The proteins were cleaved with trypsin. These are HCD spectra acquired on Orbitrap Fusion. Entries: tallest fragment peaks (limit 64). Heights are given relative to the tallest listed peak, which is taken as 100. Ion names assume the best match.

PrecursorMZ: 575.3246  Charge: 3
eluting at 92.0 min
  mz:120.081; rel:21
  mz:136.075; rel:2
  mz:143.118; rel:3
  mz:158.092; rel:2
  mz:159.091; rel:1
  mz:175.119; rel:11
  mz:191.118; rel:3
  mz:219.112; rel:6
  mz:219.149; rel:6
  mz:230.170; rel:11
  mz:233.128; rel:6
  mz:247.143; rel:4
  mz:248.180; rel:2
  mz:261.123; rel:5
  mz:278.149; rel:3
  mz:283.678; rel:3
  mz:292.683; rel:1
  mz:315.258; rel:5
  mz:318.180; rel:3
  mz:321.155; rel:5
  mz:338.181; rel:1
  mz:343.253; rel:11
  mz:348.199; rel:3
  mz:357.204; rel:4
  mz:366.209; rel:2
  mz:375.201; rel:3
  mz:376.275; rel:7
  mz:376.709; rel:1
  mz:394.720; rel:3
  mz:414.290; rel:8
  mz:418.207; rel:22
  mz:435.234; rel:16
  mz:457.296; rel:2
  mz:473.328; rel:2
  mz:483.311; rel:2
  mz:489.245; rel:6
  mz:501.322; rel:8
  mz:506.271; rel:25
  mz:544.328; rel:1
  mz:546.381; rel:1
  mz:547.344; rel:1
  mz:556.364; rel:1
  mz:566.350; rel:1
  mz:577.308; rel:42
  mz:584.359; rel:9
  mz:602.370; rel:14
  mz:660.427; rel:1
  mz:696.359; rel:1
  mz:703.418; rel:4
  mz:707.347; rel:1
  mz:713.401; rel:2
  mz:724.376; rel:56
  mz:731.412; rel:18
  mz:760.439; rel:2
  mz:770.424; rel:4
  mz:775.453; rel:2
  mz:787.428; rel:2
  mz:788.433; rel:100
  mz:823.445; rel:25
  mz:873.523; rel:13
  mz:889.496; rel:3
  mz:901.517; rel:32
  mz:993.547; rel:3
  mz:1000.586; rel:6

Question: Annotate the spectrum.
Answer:
120.081 immonium F
136.075 immonium Y
158.092 y1-NH3+
175.119 y1+
191.118 internal-FA-CO
219.112 internal-FA
219.149 internal-VF-CO
230.170 whole tag
233.128 internal-PY-CO
247.143 internal-VF
261.123 internal-PY
315.258 a1+
318.180 internal-VFA
321.155 y2-NH3+
338.181 y2+
343.253 b1+
414.290 b2+
418.207 y3-NH3+
435.234 y3+
473.328 a3+
483.311 b3-H2O+
489.245 y4-NH3+
501.322 b3+
506.271 y4+
577.308 y5+
584.359 b4-H2O+
602.370 b4+
703.418 a5+
707.347 y6-NH3+
713.401 b5-H2O+
724.376 y6+
731.412 b5+
760.439 a6+
770.424 b6-H2O+
788.433 b6+
823.445 y7+
873.523 a7+
901.517 b7+
993.547 y9+
1000.586 b8+

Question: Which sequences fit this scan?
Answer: [TMT6plex]-IASTEGIVFAAPYR
Probability: 0.99

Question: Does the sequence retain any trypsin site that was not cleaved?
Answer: None present.

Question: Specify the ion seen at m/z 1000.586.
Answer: mz=1000.586; ion=b8+; description=the first 8 residues (IASTEGIV), charge 1+